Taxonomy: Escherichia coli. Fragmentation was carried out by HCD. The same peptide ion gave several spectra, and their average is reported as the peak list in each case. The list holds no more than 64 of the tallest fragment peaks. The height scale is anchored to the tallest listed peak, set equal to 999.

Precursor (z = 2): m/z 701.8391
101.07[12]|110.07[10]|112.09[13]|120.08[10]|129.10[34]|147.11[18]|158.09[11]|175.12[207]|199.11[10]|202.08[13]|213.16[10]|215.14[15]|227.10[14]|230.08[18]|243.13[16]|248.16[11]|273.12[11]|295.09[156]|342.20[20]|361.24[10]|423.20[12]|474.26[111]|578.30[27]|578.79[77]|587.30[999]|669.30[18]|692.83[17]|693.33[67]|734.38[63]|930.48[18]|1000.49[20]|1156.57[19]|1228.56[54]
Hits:
1. NDPEGRPTVFDR (90%)
Modified residues: none; Formula: C59H91N19O21; Theoretical neutral mass: 1401.6637 Da; Bonds covered: 4 of 11; From protein: Ribosomal large subunit pseudouridine synthase B (rluB, P37765); Residues whose order the peaks leave open: N1-D2, P3-E4, G5-R6, P7-D11
Matched peaks: 112.09 immonium R-NH3 | 120.08 immonium F | 158.09 y1-NH3 | 175.12 y1 | 199.11 internal PT | 202.08 a2 | 227.10 internal PE | 230.08 b2 | 273.12 y2-NH3 | 474.26 y8++ | 578.30 y10-H2O++ | 578.79 y10-NH3++ | 587.30 y10++ | 669.30 b6 | 692.83 parent-H2O++ | 693.33 parent-NH3++ | 734.38 y6 | 930.48 y8-NH3 | 1156.57 y10-NH3 | 1228.56 b11